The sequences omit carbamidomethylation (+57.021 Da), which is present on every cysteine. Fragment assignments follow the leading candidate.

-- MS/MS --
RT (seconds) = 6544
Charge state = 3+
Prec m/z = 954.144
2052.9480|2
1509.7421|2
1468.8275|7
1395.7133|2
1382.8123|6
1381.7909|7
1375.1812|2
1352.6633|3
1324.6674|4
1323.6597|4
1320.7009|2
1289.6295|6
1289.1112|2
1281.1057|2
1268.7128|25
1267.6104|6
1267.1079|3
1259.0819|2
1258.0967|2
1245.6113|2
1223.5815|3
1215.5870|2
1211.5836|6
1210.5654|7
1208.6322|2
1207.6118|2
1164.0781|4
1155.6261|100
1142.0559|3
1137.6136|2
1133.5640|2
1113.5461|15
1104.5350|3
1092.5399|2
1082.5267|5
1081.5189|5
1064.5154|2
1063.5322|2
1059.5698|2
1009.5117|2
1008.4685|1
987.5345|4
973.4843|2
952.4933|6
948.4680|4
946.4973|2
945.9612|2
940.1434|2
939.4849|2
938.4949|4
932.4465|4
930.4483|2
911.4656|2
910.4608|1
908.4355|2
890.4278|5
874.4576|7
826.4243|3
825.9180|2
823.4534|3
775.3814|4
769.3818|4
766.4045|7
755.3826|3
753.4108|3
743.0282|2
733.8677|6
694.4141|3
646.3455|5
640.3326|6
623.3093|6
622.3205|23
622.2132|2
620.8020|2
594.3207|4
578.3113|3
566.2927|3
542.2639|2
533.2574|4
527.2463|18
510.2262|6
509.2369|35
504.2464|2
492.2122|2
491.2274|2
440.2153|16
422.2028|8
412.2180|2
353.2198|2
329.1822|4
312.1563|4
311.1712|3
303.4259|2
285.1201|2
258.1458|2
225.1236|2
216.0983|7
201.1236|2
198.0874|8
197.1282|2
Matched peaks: 566.2927 = y4, 766.4045 = y6 +SI, 952.4933 = y7 +W, 1081.5189 = y8 +E, 1210.5654 = y9 +E, 1323.6597 = y10 +L, 1008.4685 = y17 2+, 1113.5461 = y19 2+ +PL, 1164.0781 = y20 2+ +T, 1245.6113 = y21 2+ +Y, 1289.1112 = y22 2+ +S, 1352.6633 = b13, 1063.5322 = y8-H2O, 1064.5154 = y8-NH3, 1104.5350 = y19-H2O 2+, 353.2198 = b4-H2O, 948.4680 = parent-NH3 3+, 1082.5267 = y8 M+1, 1324.6674 = y10 M+1
Possible identities: {"LGLSYTPLAEVGLNALEEWSIYIDR + a calcium ion in place of two protons (+37.947 Da) (site open)": "40%", "other": "60%"}

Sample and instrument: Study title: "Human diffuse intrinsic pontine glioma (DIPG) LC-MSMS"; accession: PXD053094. The biological source of the sample is Homo sapiens. Protease used: trypsin. Peptides were fragmented with HCD and the spectra were recorded on Q Exactive HF.